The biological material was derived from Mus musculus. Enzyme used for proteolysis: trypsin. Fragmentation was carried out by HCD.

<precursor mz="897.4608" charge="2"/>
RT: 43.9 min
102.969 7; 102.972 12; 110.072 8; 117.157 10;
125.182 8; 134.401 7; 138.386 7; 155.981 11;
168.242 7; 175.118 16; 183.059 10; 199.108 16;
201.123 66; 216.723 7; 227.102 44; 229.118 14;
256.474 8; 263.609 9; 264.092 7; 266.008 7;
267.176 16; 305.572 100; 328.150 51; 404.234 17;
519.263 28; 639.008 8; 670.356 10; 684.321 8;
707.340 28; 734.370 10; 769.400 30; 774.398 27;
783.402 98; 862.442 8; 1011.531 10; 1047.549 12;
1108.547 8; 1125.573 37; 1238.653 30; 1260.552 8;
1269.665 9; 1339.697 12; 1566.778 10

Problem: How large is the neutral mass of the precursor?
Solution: First m/z − 1.00728, then × 2: 1792.907 Da.

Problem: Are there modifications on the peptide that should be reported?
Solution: Yes: a heavy SILAC label on K15.

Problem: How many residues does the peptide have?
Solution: It has 15 residues.

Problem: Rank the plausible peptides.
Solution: DLPETLNELHLDHNK[+6.0201]
Confidence: firm

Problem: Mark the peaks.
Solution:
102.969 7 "unknown"; 102.972 12 "unknown"; 110.072 8 "imm(H)"; 117.157 10 "unknown";
125.182 8 "unknown"; 134.401 7 "unknown"; 138.386 7 "unknown"; 155.981 11 "unknown";
168.242 7 "unknown"; 175.118 16 "unknown"; 183.059 10 "unknown"; 199.108 16 "int(PE-CO)";
201.123 66 "a2"; 216.723 7 "unknown"; 227.102 44 "int(PE)"; 229.118 14 "b2";
256.474 8 "unknown"; 263.609 9 "unknown"; 264.092 7 "unknown"; 266.008 7 "unknown";
267.176 16 "y2"; 305.572 100 "unknown"; 328.150 51 "int(PET)"; 404.234 17 "y3";
519.263 28 "y4"; 639.008 8 "unknown"; 670.356 10 "y11++"; 684.321 8 "int(PETLNE)";
707.340 28 "unknown"; 734.370 10 "unknown"; 769.400 30 "y6"; 774.398 27 "y13-H2O++";
783.402 98 "unknown"; 862.442 8 "unknown"; 1011.531 10 "y8"; 1047.549 12 "unknown";
1108.547 8 "y9-NH3"; 1125.573 37 "y9"; 1238.653 30 "y10"; 1260.552 8 "unknown";
1269.665 9 "unknown"; 1339.697 12 "y11"; 1566.778 10 "unknown"

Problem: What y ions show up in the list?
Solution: y2, y3, y4, y6, y8, y9, y10 and y11.